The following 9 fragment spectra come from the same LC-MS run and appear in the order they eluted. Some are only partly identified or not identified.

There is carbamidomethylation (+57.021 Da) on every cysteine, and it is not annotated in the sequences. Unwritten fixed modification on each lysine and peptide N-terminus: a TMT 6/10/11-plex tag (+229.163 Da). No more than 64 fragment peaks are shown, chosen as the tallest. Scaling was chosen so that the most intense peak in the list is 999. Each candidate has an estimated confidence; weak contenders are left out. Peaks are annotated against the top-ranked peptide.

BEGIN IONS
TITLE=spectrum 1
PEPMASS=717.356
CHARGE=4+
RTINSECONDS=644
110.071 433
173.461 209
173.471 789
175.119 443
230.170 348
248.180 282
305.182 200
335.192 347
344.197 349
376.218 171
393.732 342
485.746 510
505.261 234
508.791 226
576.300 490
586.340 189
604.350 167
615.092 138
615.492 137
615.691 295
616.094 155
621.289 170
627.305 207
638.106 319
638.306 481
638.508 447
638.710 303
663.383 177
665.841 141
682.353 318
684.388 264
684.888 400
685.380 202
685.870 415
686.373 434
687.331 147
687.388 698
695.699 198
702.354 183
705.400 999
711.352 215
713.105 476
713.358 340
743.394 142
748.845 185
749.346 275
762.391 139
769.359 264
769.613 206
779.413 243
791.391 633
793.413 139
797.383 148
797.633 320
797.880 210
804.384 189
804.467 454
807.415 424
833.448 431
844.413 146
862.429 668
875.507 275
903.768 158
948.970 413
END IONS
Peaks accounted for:
110.071	imm H
175.119	y1
230.170	cleaved tag
485.746	y9^2+
508.791	b5^2+
627.305	y12^2+
685.870	b9^2+
686.373	b9^2+ M+1
702.354	b16^3+
713.105	precursor-NH3^4+
713.358	precursor-NH3^4+ M+1
748.845	y14^2+
749.346	y14^2+ M+1
762.391	y7
807.415	b11^2+
948.970	b14^2+
Rank 1: ADENKPAAN(deam)NEPADHASASEGRR
Match confidence: about even
Competing matches: ADENKPAANN(deam)EPADHASASEGRR, less likely
Too few site-determining ions to place the modification firmly.
Observed mass: 2865.395 Da

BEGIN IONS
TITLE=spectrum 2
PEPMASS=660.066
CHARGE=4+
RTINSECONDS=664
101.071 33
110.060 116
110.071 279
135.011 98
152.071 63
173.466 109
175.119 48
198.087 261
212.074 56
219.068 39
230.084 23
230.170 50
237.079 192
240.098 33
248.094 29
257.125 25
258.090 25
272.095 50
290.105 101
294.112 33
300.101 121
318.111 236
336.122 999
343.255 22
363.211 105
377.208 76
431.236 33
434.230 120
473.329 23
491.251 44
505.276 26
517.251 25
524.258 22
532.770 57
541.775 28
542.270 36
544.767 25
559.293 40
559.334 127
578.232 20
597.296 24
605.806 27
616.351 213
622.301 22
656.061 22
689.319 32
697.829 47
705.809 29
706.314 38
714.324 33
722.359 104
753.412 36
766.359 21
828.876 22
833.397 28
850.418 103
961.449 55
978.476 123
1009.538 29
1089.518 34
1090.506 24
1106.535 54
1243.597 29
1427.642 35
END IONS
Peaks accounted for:
101.071	imm Q
110.071	imm H
175.119	y1
230.170	cleaved tag
343.255	b1
377.208	b5^2+
431.236	y3
434.230	b6^2+
491.251	b7^2+
532.770	b8-H2O^2+
541.775	b8^2+
542.270	y4-NH3
559.293	y4
559.334	b3
597.296	b9-NH3^2+
605.806	b9^2+
616.351	b4
622.301	y9^2+
689.319	b11-NH3^2+
697.829	b11^2+
705.809	y11-NH3^2+
706.314	y11-NH3^2+ M+1
714.324	y11^2+
722.359	y5
753.412	b5
766.359	b12^2+
828.876	y13^2+
833.397	y6-NH3
850.418	y6
961.449	y7-NH3
978.476	y7
1089.518	y8-NH3
1106.535	y8
1243.597	y9
1427.642	y11
Rank 1: ITDGHNNTQS(-h2o)DHQQQYQQQR
Match confidence: highly likely
Elemental formula: C105[13C]4H166N37[15N]O39
Bond coverage: 16 of 19
Observed mass: 2636.235 Da
Residues the ladder does not order: T2-D3, S10-D11

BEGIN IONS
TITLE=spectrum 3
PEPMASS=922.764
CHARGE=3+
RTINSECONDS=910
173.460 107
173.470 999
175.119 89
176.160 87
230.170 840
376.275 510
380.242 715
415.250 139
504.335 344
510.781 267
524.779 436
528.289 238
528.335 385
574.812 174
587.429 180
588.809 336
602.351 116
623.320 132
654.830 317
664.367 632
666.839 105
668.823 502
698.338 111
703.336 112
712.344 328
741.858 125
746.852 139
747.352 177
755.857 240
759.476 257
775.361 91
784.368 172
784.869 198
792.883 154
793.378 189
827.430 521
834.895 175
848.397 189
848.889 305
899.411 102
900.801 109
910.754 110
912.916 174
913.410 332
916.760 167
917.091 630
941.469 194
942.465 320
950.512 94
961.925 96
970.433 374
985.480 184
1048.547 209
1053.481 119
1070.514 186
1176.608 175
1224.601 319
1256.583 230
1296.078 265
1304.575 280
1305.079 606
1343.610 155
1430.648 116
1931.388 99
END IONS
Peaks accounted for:
230.170	cleaved tag
376.275	y1
380.242	b3^2+
504.335	y2
524.779	b5^2+
587.429	b1
588.809	b6^2+
664.367	y3
668.823	b7^2+
703.336	b8-H2O^2+
712.344	b8^2+
746.852	b9-H2O^2+
747.352	b9-H2O^2+ M+1
755.857	b9^2+
759.476	b3
775.361	b10-H2O^2+
784.368	b10^2+
784.869	b10^2+ M+1
827.430	y4
848.889	b11^2+
913.410	b12^2+
916.760	precursor-H2O^3+
917.091	precursor-NH3^3+
941.469	y5
961.925	b13-NH3^2+
970.433	b13^2+
1048.547	b5
1053.481	y6-NH3
1070.514	y6
1176.608	b6
1256.583	y8
1343.610	y9
1430.648	y10
Rank 1: KGDCEQCSSGQ(deam)ENYCQK
Match confidence: more likely than not
Competing matches: KGDCEQCSSGQEN(deam)YCQK, less likely
Too few site-determining ions to place the modification firmly.
Observed mass: 2765.270 Da

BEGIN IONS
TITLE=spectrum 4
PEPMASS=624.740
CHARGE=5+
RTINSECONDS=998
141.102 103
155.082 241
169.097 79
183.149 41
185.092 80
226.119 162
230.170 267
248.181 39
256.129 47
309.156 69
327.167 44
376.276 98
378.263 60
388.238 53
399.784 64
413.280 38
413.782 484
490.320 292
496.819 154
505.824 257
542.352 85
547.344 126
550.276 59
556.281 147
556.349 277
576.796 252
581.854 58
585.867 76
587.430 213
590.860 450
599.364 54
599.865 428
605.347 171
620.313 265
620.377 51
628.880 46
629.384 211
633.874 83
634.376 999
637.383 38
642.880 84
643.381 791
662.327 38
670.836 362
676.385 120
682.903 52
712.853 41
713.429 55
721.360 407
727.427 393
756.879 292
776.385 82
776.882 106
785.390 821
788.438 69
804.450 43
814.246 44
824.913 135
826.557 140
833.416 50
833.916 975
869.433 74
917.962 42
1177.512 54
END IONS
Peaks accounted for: none made
Rank 1: no peptide assigned
Observed mass: 3118.664 Da

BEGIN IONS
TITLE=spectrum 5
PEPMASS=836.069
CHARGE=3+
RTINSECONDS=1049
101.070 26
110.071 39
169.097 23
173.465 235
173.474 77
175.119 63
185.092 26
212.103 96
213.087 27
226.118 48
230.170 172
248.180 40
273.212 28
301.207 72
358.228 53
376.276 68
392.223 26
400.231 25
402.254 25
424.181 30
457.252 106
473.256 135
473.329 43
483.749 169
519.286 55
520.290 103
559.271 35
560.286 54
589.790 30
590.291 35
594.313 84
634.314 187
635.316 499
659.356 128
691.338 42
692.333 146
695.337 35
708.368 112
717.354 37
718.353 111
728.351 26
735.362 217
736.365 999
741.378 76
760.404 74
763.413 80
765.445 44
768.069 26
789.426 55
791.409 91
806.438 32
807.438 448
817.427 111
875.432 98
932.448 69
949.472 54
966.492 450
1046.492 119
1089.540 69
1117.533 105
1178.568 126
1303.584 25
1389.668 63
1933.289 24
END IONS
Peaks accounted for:
101.070	imm Q
110.071	imm H
175.119	y1
230.170	cleaved tag
358.228	b1
400.231	y3
424.181	int PNPD
457.252	y4
473.256	b2
483.749	y8^2+
560.286	b3
589.790	y10^2+
590.291	y10^2+ M+1
594.313	y5
659.356	b4
695.337	y12^2+
741.378	y6
760.404	b5
875.432	b6
932.448	b7
949.472	y8-NH3
966.492	y8
1046.492	b8
1089.540	a9
1117.533	b9
1178.568	y10
1389.668	y12
Rank 1: QN(deam)SVTN(deam)GNAPNPDPQFHGPQR
Match confidence: almost certain
Elemental formula: C103[13C]4H161N32[15N]O37
Bond coverage: 16 of 20
Observed mass: 2505.185 Da
Residues the ladder does not order: P10-N11, P12-D13, P14-Q15, P19-Q20

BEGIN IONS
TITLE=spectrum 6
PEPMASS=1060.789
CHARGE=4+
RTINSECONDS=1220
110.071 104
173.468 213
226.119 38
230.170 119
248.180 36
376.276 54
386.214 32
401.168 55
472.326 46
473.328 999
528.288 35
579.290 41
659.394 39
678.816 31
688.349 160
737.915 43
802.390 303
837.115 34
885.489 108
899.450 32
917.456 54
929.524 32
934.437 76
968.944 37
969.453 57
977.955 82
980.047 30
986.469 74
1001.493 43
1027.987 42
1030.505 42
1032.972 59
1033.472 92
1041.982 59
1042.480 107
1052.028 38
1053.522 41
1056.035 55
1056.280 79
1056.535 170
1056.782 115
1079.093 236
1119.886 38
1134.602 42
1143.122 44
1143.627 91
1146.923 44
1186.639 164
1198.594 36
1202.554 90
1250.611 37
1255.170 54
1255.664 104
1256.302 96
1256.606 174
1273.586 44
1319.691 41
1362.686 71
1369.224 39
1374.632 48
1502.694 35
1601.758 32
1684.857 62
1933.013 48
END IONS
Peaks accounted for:
110.071	imm H
226.119	int QP
230.170	cleaved tag
376.276	y1
401.168	int PSTD
473.328	y2
659.394	y4
688.349	b4
802.390	b5
837.115	y21^3+
885.489	y6
899.450	b6
917.456	y32^4+
929.524	y15^2+
934.437	b15^2+
968.944	b16-H2O^2+
969.453	b7-NH3
977.955	b16^2+
980.047	y16^2+
986.469	b7
1032.972	b17-H2O^2+
1033.472	b17-NH3^2+
1041.982	b17^2+
1042.480	b17^2+ M+1
1053.522	b27^3+
1056.035	precursor-H2O^4+
1056.280	precursor-NH3^4+
1056.535	precursor-NH3^4+ M+1
1056.782	precursor-NH3^4+ M+2
1079.093	y18^2+
1134.602	y19-NH3^2+
1143.122	y19^2+
1143.627	y19^2+ M+1
1186.639	y20^2+
1202.554	b9
1255.170	y21^2+
1255.664	y21^2+ M+1
1273.586	b10
1319.691	y22^2+
1369.224	y23^2+
1374.632	b11
1502.694	b12
1601.758	b13
Rank 1: TNQDNPSTDATQVEHSQPTTVERPPPTPVPEADPK picked at isotope +1
Match confidence: highly likely
Elemental formula: C175[13C]8H290N48[15N]2O65
Bond coverage: 21 of 34
Observed mass: 4239.127 Da (M+1 peak)
Residues the ladder does not order: T1-Q3, T8-D9, P18-T19, V21-T27, P28-V29, P30-E31, A32-D33

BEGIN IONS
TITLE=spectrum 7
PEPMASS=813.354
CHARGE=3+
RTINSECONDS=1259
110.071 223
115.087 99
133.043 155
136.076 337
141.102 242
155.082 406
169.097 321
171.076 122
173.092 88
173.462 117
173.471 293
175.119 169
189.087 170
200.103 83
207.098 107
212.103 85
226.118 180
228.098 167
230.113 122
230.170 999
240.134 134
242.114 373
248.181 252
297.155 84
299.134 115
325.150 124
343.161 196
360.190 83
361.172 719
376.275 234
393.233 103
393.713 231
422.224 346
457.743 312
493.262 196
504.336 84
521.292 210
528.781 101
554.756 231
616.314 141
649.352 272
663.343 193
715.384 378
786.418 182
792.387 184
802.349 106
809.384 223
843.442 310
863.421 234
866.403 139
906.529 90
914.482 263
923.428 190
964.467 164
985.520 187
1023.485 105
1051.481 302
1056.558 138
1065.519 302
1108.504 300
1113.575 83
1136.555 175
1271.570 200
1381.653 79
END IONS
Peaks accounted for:
133.043	imm C(cam)
136.076	imm Y
189.087	y2-H2O
207.098	y2
230.170	cleaved tag
242.114	int PGS
343.161	y4-H2O
361.172	y4
393.233	b1
521.292	b2
649.352	b3
809.384	b4
866.403	b5
923.428	b6
1023.485	a7
1051.481	b7
1108.504	b8
1271.570	b9
Rank 1: YQQCGGQGYTGCTQCVPGST
Match confidence: almost certain
Elemental formula: C96[13C]4H153N28[15N]O36S3
Bond coverage: 11 of 19
Observed mass: 2437.040 Da
Residues the ladder does not order: T10-V16, P17-G18, S19-T20

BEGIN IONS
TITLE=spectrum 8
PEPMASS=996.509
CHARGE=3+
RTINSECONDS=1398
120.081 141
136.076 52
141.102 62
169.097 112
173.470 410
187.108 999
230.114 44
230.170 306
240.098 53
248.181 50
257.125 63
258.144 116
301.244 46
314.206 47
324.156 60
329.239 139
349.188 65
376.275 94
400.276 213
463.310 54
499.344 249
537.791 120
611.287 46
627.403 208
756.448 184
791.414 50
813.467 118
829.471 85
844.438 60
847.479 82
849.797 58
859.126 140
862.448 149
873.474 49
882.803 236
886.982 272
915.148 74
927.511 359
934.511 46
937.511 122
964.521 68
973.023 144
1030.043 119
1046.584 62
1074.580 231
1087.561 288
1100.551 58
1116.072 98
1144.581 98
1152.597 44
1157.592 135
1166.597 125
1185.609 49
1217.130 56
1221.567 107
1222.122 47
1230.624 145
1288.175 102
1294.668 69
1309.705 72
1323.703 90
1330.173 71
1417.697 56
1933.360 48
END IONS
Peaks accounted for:
230.170	cleaved tag
376.275	y1
611.287	y8^2+
791.414	b6
844.438	b7-H2O
862.448	b7
1185.609	b10
1221.567	y8
1417.697	y10
Rank 1: NATSSTAPPEPSSLPVPSCEDQEK picked at isotope +1
Match confidence: more likely than not
Observed mass: 2986.505 Da (M+1 peak)

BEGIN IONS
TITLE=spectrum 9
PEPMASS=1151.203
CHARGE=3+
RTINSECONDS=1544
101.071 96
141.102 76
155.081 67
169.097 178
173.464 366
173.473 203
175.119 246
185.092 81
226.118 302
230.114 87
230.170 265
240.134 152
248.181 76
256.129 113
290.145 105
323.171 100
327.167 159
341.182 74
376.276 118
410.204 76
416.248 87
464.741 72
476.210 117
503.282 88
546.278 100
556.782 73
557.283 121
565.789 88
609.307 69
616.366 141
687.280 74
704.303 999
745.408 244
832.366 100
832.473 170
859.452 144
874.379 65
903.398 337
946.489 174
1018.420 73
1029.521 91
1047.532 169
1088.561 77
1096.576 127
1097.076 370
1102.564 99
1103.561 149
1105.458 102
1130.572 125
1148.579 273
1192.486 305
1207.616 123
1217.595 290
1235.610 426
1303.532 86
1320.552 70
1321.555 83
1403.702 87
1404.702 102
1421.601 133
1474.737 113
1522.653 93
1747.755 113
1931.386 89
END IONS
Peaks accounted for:
101.071	imm Q
141.102	int PA-CO
169.097	int PA
175.119	y1
185.092	int SP
226.118	int QP
230.114	int TQ
230.170	cleaved tag
240.134	int PAA
256.129	int SPA
290.145	y2
327.167	int TQP
341.182	int PAAT
416.248	b1
476.210	y4
503.282	b2
616.366	b3
687.280	y6-NH3
704.303	y6
745.408	b4
832.366	y7
859.452	b5
874.379	y16^2+
903.398	y8
946.489	b6
1018.420	y9
1029.521	b7-H2O
1047.532	b7
1105.458	y10
1130.572	b8-H2O
1148.579	b8
1192.486	y11
1207.616	a9
1217.595	b9-H2O
1235.610	b9
1303.532	y12-NH3
1320.552	y12
1321.555	y12 M+1
1403.702	b11
1404.702	b11 M+1
1421.601	y13
1474.737	b12
1522.653	y14
1747.755	y16
Rank 1: WSIENSTTSPAATQPQTTQSSDAQPMGEDR picked at isotope +1
Match confidence: almost certain
Elemental formula: C139[13C]4H225N40[15N]O56S
Bond coverage: 24 of 29
Observed mass: 3450.587 Da (M+1 peak)
Residues the ladder does not order: P10-A11, T13-Q14, P15-Q16, P25-M26, G27-E28

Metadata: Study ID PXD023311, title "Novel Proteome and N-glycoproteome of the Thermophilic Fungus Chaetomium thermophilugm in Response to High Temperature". Sample species: Thermochaetoides thermophila. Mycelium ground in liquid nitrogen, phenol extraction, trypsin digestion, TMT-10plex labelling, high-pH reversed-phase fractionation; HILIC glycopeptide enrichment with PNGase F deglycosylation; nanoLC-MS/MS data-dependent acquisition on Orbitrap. The digestion used trypsin. The mass spectrometer used was Q Exactive Plus, with HCD as the fragmentation method.